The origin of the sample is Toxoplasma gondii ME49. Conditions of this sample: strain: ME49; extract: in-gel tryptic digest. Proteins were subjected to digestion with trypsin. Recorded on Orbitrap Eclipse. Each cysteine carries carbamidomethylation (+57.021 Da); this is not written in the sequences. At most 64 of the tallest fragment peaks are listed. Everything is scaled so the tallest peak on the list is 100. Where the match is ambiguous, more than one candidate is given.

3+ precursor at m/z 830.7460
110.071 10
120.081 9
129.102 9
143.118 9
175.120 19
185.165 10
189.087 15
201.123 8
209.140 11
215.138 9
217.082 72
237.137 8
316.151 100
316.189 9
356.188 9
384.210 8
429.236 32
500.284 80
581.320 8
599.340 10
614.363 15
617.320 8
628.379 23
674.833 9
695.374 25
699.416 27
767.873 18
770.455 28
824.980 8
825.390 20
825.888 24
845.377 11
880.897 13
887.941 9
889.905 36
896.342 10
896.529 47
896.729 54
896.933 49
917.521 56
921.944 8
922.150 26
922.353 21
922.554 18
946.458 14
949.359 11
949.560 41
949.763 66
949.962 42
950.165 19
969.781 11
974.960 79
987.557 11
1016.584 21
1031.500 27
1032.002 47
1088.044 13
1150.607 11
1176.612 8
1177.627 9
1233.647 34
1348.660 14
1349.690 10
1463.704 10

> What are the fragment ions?
175.12: y1, 500.28: y4, 628.38: y5, 699.42: y6, 770.46: y7, 917.52: y8, 1016.58: y9, 1176.61: y10, 1233.65: y11, 617.32: y11^2, 1348.66: y12, 674.83: y12^2, 1463.70: y13, 767.87: y14^2, 825.39: y15^2, 889.91: y16^2, 946.46: y17^2, 974.96: y18^2, 1031.50: y19^2, 1088.04: y20^2, 217.08: b2, 316.15: b3, 429.24: b4, 599.34: b6, 880.90: y16-H2O^2, 189.09: a2, 120.08: imm(F), 825.89: y15^2 isotope, 1032.00: y19^2 isotope

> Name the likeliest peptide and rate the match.
SEVLLGLEDADDGCVFAAKPVER
Chance of being right: 0.99

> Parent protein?
Selenide, water dikinase (TGME49_280560, A0A125YUJ3), residues 831 to 853.